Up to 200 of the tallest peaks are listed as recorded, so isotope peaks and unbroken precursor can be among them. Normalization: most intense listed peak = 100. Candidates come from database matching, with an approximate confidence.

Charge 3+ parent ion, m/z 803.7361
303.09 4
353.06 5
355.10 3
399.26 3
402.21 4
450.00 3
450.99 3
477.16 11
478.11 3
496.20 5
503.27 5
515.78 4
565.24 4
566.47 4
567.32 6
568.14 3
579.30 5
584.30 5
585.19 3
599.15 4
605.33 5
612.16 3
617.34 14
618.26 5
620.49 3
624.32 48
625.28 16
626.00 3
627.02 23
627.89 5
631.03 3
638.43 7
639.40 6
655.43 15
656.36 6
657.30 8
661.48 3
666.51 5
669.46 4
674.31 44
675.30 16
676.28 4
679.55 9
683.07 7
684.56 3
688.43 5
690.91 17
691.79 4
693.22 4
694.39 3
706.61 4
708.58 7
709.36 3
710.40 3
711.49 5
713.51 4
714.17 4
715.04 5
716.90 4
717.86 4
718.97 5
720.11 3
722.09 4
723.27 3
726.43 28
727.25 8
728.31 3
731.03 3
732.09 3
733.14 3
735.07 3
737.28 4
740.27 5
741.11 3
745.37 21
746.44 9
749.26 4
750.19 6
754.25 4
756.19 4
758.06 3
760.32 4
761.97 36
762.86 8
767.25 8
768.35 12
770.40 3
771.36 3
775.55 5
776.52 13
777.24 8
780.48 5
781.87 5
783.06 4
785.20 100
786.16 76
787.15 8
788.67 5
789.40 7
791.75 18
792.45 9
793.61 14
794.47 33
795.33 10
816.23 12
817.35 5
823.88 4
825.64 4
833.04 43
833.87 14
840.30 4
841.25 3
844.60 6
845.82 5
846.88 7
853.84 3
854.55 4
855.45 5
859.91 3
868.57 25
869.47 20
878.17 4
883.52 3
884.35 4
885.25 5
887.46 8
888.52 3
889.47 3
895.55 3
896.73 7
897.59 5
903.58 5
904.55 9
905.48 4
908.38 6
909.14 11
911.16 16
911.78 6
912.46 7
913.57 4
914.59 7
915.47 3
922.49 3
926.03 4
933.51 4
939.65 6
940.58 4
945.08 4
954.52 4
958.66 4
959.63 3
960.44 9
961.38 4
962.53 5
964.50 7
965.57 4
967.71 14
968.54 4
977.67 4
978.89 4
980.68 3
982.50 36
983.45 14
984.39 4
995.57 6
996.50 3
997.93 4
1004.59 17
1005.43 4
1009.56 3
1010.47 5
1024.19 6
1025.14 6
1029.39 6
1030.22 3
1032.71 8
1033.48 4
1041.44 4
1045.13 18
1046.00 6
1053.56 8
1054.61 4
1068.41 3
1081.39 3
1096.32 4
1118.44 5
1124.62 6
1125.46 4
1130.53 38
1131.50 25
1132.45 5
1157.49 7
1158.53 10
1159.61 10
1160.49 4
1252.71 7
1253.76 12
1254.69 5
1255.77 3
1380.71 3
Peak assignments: 785.20 is y18²⁺ | 674.31 is y6 | 833.04 is b22²⁺ | 761.97 is b20²⁺ | 982.50 is b13 | 726.43 is b10 or b19²⁺ | 868.57 is b23²⁺ | 745.37 is y7 | 1045.13 is b27-H2O²⁺ | 690.91 is b18²⁺ | 1004.59 is b26²⁺ | 675.30 is y6 iso1 | 655.43 is b17²⁺ or b9 | 983.45 is b13 iso1 | 617.34 is y5 | 776.52 is y18-H2O²⁺ | 816.23 is y8 | 904.55 is y21-H2O²⁺ | 746.44 is y7 iso1 | 887.46 is y9 | 1032.71 is y24-H2O²⁺ | 1053.56 is b14 | 1124.62 is b15 | 584.30 is b8 | 817.35 is y8 iso1 | 503.27 is y4 | 618.26 is y5 iso1 | 402.21 is y3 | 1054.61 is b14 iso1 | 1125.46 is b15 iso1 | 888.52 is y9 iso1 | 585.19 is b8 iso1 | 399.26 is b6 | 1380.71 is b18
Putative peptide: GGAAAANAAANAAAANAAAAAAAGNTVQR
ID confidence: 99%
PTMs: none | Formula: C96H161N37O36 | Matched intensity: 34% | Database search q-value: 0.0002 | From protein: Non-specific serine/threonine protein kinase (CHLRE_02g088750v5, A0A2K3E138) | Location: 4404-4432 | Measured neutral mass: 2408.186 Da

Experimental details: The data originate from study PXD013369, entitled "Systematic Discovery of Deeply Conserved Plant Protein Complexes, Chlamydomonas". Taxon: Chlamydomonas reinhardtii. Experimental condition: run type: fraction series; strain: UTEX 2337 (cell wall-less); material: whole cells; extract: nuclear extract (CelLytic PN kit); method: size exclusion fractionation (BioSep-SEC-s4000), Orbitrap Fusion; fraction: 14. Proteins were cut into peptides with trypsin. Low-resolution MS/MS; allow 0.5 m/z on fragment masses.